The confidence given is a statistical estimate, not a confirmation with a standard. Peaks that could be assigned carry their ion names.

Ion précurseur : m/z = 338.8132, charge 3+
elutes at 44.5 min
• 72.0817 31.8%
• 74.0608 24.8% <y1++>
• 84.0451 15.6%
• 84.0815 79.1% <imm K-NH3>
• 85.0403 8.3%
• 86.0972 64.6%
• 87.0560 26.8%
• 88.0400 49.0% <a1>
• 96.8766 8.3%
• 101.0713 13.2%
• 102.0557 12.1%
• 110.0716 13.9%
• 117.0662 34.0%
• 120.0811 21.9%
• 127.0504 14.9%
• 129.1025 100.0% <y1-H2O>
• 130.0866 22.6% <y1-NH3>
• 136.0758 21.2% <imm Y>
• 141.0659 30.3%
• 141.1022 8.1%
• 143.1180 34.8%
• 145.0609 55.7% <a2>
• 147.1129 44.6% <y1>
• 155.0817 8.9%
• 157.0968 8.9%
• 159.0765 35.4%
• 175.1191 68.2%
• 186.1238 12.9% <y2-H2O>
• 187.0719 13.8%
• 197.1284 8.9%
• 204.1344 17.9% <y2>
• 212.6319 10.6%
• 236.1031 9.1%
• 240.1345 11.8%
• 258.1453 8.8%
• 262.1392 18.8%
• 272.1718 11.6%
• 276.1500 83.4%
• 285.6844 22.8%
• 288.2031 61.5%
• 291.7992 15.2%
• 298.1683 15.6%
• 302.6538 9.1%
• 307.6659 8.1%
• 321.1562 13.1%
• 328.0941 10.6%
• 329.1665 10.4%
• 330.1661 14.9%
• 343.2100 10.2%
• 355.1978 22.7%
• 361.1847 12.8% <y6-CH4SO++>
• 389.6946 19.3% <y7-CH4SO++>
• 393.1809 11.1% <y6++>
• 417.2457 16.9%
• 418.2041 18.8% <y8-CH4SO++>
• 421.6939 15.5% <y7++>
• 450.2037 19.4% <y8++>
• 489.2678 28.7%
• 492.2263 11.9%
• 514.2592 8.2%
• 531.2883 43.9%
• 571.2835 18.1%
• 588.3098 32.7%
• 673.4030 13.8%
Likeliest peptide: DGGDRYM(ox)GK [high, 90%]
Mods: oxidation on M7 | Precursor error: -5.8 ppm | Bonds covered: 5 of 8 | Observed mass: 1013.418 Da | Residues the ladder does not order: D4-M7

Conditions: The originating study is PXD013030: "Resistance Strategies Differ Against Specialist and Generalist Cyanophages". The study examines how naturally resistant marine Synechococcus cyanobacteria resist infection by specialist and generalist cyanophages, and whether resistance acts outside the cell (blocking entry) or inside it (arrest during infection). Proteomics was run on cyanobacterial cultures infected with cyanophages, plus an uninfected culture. Sample conditions: organism: Synechococcus; treatment: cyanophage infection. Enzyme used for proteolysis: trypsin. Which instrument and fragmentation? Q Exactive and HCD.